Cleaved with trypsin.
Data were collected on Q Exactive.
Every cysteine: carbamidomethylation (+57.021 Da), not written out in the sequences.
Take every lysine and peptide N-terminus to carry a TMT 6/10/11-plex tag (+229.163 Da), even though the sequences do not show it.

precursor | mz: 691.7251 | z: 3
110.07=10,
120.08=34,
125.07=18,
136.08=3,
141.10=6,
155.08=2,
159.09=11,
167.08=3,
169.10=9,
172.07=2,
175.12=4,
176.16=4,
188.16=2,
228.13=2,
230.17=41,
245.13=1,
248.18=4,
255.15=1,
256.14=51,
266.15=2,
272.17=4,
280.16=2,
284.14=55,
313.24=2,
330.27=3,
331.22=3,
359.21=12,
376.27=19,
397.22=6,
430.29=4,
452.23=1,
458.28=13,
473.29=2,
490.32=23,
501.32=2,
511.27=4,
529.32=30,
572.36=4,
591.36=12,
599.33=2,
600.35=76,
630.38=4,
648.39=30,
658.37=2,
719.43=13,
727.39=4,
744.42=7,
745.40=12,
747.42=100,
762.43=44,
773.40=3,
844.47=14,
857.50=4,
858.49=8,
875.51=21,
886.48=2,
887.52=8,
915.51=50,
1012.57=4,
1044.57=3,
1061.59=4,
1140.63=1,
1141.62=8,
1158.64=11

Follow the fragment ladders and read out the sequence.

Since the precursor at m/z 691.7251 has charge 3+, its neutral mass is 2072.153 Da.

Reading from the C-terminal end, the y series starts at water plus a proton (19.018):
y1 376.27: +357.25 = K(+229.16)
y2 490.32: +114.05 = N
y3 591.36: +101.04 = T
y4 648.39: +57.03 = G
y5 762.43: +114.04 = N
y6 875.51: +113.08 = L/I
y7 1061.59: +186.08 = W
y8 1158.64: +97.05 = P
Interval from the last y ion to the full peptide (MH+): 914.52 = an unresolved gap

The b series is read from the N-terminus and starts from a proton (1.007):
b1 359.21: +358.20 = E with the terminal +229.16
b2 458.28: +99.07 = V
b3 529.32: +71.04 = A
b4 600.35: +71.03 = A
b5 747.42: +147.07 = F
b6 844.47: +97.05 = P
b7 915.51: +71.04 = A
b8 1012.57: +97.06 = P

Matched to EVAAFPAPWLNGTNK, 2072.146 Da calc. Note that the steps do not separate L from I.

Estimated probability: 0.99
Fragment ions: b5 = 747.42, b4 = 600.35, internal-PW = 284.14, internal-PW-CO = 256.14, b7 = 915.51, y5 = 762.43, whole tag = 230.17, F immonium = 120.08, y4 = 648.39, b3 = 529.32, y2 = 490.32, y6 = 875.51, y1 = 376.27, b6 = 844.47, a5 = 719.43, b2 = 458.28, b1 = 359.21, y5-NH3 = 745.40, y3 = 591.36, W immonium = 159.09, y8 = 1158.64, internal-PA = 169.10, y6-NH3 = 858.49, y8-NH3 = 1141.62, a7 = 887.52, y5-H2O = 744.42, internal-PA-CO = 141.10, internal-PWL = 397.22, y4-H2O = 630.38, y7 = 1061.59, b8 = 1012.57, a4 = 572.36, y6-H2O = 857.50, a2 = 430.29, internal-PWLN = 511.27, y7-NH3 = 1044.57, a1 = 331.22, y2-NH3 = 473.29, a3 = 501.32, internal-PAP = 266.15, internal-NG = 172.07, internal-LN = 228.13, internal-PAPW = 452.23, internal-FP = 245.13, y8-H2O = 1140.63